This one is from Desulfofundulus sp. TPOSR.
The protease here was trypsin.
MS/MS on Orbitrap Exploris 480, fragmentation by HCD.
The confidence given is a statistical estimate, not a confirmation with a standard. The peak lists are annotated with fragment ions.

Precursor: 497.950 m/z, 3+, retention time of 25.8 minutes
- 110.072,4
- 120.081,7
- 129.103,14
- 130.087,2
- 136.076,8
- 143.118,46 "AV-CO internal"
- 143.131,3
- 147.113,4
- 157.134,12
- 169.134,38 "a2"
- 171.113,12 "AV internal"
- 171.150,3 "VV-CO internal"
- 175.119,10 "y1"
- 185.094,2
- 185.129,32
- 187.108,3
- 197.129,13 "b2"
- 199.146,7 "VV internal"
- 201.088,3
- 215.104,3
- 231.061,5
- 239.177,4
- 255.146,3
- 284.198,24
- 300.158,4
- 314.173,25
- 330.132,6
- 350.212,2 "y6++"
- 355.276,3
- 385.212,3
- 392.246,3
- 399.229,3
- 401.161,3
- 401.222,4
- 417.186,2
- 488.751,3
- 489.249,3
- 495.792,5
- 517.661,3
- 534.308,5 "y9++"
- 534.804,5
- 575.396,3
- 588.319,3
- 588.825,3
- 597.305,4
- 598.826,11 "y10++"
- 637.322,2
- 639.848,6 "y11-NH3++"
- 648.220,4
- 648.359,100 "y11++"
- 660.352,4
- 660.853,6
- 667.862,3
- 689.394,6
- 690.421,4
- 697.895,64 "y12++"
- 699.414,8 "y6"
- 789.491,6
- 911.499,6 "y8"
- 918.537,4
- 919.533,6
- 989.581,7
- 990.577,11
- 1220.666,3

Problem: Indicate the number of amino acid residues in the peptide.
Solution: It has 13 residues.

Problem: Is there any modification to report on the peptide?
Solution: No, none.

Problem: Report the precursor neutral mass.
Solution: 1490.828 Da, the result of (m/z minus 1.00728) times 3.

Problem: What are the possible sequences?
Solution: {"PVVERPDAVKPER": "99%"}